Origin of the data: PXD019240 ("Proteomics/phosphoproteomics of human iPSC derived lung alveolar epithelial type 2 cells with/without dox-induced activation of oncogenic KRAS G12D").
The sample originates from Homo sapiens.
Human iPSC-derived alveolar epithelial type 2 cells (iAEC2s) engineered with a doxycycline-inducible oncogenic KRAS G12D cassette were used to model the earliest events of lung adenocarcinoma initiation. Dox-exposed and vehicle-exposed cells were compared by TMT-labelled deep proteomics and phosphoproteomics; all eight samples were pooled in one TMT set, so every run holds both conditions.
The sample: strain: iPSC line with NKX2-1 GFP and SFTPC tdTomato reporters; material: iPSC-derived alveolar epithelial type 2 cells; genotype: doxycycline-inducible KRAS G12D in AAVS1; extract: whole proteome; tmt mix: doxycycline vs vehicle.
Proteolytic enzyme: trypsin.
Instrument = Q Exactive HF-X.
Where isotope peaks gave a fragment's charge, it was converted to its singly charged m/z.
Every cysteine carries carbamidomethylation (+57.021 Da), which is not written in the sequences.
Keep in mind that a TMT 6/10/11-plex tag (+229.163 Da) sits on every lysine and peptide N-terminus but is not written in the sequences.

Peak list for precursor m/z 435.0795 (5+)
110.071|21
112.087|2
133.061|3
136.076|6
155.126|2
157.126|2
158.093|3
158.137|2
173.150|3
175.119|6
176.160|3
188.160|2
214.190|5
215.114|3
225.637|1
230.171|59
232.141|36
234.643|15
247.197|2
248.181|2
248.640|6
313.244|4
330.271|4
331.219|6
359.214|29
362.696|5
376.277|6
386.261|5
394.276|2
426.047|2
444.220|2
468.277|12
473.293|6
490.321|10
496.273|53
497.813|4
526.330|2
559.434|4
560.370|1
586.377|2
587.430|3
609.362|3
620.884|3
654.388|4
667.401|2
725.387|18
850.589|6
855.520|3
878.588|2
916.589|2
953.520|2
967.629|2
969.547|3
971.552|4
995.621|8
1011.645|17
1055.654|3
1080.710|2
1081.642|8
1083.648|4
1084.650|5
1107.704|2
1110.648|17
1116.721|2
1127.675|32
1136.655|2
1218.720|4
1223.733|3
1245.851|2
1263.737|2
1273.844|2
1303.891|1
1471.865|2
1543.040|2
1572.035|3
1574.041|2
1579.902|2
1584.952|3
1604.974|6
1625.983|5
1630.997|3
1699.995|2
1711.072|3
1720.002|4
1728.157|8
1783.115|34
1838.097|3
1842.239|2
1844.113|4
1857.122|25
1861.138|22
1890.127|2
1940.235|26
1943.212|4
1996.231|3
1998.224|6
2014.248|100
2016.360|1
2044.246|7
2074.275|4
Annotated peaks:
112.087  imm. R-NH3
158.093  y1-NH3
175.119  y1
215.114  y2-NH3
230.171  intact tag
232.141  y2
394.276  b3²⁺
444.220  y4
559.434  a1
587.430  b1
916.589  b4
1245.851  a5
1273.844  b5
1471.865  y9
1584.952  y10
1728.157  b7
1940.235  b9
Interpretation: KLSEKPKPN[Deamidated]GR
Probability: 0.90
Monoisotopic mass: 2170.3609 Da
Explained intensity: 20%
Bond coverage: 8 of 10
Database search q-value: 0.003
From protein: Protein LYRIC (MTDH, Q86UE4)
Taxon: Homo sapiens
Precursor neutral mass: 2170.361 Da